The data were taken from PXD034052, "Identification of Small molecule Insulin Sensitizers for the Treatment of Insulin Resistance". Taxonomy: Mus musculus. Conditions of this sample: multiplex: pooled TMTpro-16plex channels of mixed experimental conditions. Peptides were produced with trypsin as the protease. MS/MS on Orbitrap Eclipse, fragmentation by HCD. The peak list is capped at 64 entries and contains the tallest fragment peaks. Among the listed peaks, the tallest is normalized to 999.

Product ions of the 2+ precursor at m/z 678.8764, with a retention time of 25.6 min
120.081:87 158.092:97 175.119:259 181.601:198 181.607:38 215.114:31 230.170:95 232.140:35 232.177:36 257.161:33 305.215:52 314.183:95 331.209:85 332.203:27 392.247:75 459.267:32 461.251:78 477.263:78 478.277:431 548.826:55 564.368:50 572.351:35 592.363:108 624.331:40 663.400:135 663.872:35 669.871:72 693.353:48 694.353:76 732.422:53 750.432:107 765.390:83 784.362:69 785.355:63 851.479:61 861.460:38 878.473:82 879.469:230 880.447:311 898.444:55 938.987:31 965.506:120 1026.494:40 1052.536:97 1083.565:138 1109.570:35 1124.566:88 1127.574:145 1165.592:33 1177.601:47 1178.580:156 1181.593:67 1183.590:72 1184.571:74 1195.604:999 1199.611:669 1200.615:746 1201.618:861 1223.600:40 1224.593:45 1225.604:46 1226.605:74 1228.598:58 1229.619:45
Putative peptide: [+304.2071]-SSIASEFGVR, probability 99%
Precursor mass error: +0.9 ppm
Explained intensity: 32%
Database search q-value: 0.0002
From protein: Protein disulfide-isomerase TMX3 (Tmx3, Q8BXZ1)
Measured neutral mass: 1355.738 Da
Specificity: one end was not made by the enzyme
Order taken from the database: none
Matched peaks: 120.081 F immonium, 158.092 y1-NH3, 175.119 y1, 257.161 y2-NH3, 305.215 intact tag, 314.183 y3-NH3, 331.209 y3, 392.247 b1, 461.251 y4-NH3, 478.277 y4, 564.368 a3, 592.363 b3, 663.400 b4, 669.871 parent-H2O(2+), 694.353 y6, 732.422 b5-H2O, 750.432 b5, 765.390 y7, 851.479 a6, 861.460 b6-H2O, 878.473 y8, 879.469 b6, 965.506 y9, 1083.565 b8